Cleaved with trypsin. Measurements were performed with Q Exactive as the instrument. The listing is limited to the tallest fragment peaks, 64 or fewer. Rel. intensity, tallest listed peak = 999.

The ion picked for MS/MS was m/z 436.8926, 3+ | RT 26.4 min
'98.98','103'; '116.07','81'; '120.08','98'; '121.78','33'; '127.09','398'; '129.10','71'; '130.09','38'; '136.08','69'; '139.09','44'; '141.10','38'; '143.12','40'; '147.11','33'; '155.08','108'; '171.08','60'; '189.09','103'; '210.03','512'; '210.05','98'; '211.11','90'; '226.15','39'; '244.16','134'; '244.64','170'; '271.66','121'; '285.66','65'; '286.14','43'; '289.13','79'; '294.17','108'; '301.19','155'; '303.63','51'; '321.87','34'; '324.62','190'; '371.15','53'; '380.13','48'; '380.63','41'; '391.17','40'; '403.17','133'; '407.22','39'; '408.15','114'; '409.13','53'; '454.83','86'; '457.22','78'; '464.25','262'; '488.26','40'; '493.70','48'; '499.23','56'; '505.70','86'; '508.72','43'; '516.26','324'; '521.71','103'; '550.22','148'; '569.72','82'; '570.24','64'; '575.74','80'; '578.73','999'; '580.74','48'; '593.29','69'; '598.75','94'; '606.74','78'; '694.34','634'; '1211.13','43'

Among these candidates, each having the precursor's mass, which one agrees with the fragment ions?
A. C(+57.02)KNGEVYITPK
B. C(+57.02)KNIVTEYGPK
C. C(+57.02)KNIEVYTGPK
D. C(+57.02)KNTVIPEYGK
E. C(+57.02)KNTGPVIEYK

Result: B, C(+57.02)KNIVTEYGPK.

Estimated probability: 99%
Fragment matches: 694.34 -> y6; 516.26 -> b4; 464.25 -> y4; 301.19 -> y3; 244.16 -> y2; 403.17 -> b3; 289.13 -> b2; 129.10 -> y1-H2O; 593.29 -> y5; 136.08 -> Y immonium; 499.23 -> b4-NH3; 226.15 -> y2-H2O; 130.09 -> y1-NH3; 147.11 -> y1